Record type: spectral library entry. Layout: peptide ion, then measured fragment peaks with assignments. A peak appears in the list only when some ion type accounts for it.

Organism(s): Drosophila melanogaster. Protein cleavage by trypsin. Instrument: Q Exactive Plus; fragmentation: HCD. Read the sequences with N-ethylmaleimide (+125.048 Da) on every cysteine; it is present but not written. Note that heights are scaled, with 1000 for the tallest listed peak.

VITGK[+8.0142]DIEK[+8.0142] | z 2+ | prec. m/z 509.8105
919.543 -> I=66 = y8
864.494 -> I=19 = b8
806.461 -> I=862 = y7
788.449 -> I=43 = y7-H2O
705.412 -> I=136 = y6
622.366 -> I=24 = b6
512.282 -> I=31 = y4
500.804 -> I=90 = prec-H2O++
460.276 -> I=184 = y8++
451.270 -> I=35 = y8-H2O++
410.213 -> I=21 = internal TGK[+8.0142]D
403.734 -> I=339 = y7++
397.254 -> I=53 = y3
394.729 -> I=26 = y7-H2O++
314.208 -> I=26 = b3
266.159 -> I=25 = y2-H2O
215.139 -> I=24 = internal IT
213.160 -> I=361 = b2
187.144 -> I=20 = internal IT-CO
185.165 -> I=1000 = a2
155.127 -> I=138 = y1
137.117 -> I=119 = y1-H2O
86.097 -> I=443 = L/I immonium
72.082 -> I=282 = V immonium
Conf.: 0.99

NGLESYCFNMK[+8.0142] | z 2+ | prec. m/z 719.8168
1267.560 -> I=110 = y9
1154.474 -> I=1000 = y8
1136.464 -> I=234 = y8-H2O
1025.432 -> I=848 = y7
938.399 -> I=324 = y6
775.336 -> I=350 = y5
547.279 -> I=181 = y4
490.177 -> I=78 = internal CFN
414.199 -> I=103 = b4
400.211 -> I=201 = y3
397.172 -> I=53 = b4-NH3
383.183 -> I=80 = y3-NH3
285.156 -> I=971 = b3
268.129 -> I=257 = b3-NH3
267.145 -> I=112 = b3-H2O
257.161 -> I=145 = a3
243.134 -> I=141 = internal LE
215.139 -> I=125 = internal LE-CO
172.072 -> I=940 = b2
171.113 -> I=125 = internal GL
155.127 -> I=134 = y1
144.077 -> I=200 = a2
143.118 -> I=150 = internal GL-CO
137.117 -> I=107 = y1-H2O
136.076 -> I=183 = Y immonium
120.081 -> I=194 = F immonium
102.055 -> I=123 = E immonium
Conf.: 0.99

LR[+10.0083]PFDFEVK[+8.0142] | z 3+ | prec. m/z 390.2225
792.402 -> I=57 = y6
645.334 -> I=195 = y5
639.349 -> I=416 = b5
530.307 -> I=373 = y4
528.286 -> I=165 = y8++
526.265 -> I=101 = internal R[+10.0083]PFD
524.322 -> I=159 = b4
519.281 -> I=62 = y8-H2O++
496.327 -> I=68 = a4
445.231 -> I=62 = y7++
392.146 -> I=82 = internal DFE
383.239 -> I=177 = y3
365.228 -> I=308 = y3-H2O
360.155 -> I=343 = internal PFD
320.178 -> I=76 = b5++
280.201 -> I=399 = b2
277.118 -> I=162 = internal FE
265.657 -> I=136 = y4++
263.174 -> I=820 = b2-NH3
263.103 -> I=78 = internal FD
254.196 -> I=554 = y2
249.124 -> I=49 = internal FE-CO
245.129 -> I=66 = internal PF
236.185 -> I=59 = y2-H2O
235.108 -> I=97 = internal FD-CO
217.134 -> I=140 = internal PF-CO
155.127 -> I=432 = y1
137.117 -> I=288 = y1-H2O
120.081 -> I=1000 = F immonium
102.055 -> I=96 = E immonium
88.040 -> I=101 = D immonium
86.097 -> I=601 = L/I immonium
84.045 -> I=52 = E-H2O immonium
Conf.: 0.99

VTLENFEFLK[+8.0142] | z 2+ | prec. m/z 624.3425
1148.609 -> I=319 = y9
1047.560 -> I=1000 = y8
934.476 -> I=812 = y7
916.468 -> I=98 = y7-H2O
805.434 -> I=578 = y6
691.391 -> I=155 = y5
544.322 -> I=128 = y4
524.282 -> I=80 = y8++
415.280 -> I=184 = y3
391.161 -> I=51 = internal ENF
296.197 -> I=267 = b3-H2O
268.211 -> I=150 = y2
243.134 -> I=248 = internal LE
215.139 -> I=564 = internal TL
201.124 -> I=827 = b2
197.129 -> I=155 = internal TL-H2O
187.144 -> I=401 = internal TL-CO
183.113 -> I=252 = b2-H2O
173.129 -> I=899 = a2
155.127 -> I=322 = y1
137.117 -> I=197 = y1-H2O
120.081 -> I=275 = F immonium
102.055 -> I=102 = E immonium
Conf.: 0.99

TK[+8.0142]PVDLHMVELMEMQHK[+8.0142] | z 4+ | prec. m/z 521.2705
1152.563 -> I=168 = y9
1053.494 -> I=299 = y8
924.452 -> I=283 = y7
874.425 -> I=230 = y14++
824.891 -> I=367 = y13++
811.367 -> I=527 = y6
710.835 -> I=151 = y11++
693.338 -> I=189 = internal PVDLHM
680.328 -> I=692 = y5
662.319 -> I=173 = y5-H2O
642.307 -> I=104 = y10++
636.348 -> I=149 = b11++
615.637 -> I=1000 = y15+++
579.807 -> I=260 = b10++
562.298 -> I=284 = internal PVDLH
551.285 -> I=379 = y4
549.314 -> I=99 = b5
511.920 -> I=156 = y12+++
497.217 -> I=97 = internal DLHM
425.240 -> I=91 = internal PVDL
420.245 -> I=106 = y3
406.188 -> I=130 = y6++
366.178 -> I=98 = internal DLH
312.156 -> I=270 = internal PVD
292.186 -> I=281 = y2
274.175 -> I=138 = y2-H2O
251.150 -> I=94 = internal LH
238.164 -> I=459 = b2
220.154 -> I=277 = b2-H2O
197.128 -> I=189 = internal PV
169.134 -> I=402 = internal PV-CO
155.127 -> I=171 = y1
Conf.: 0.99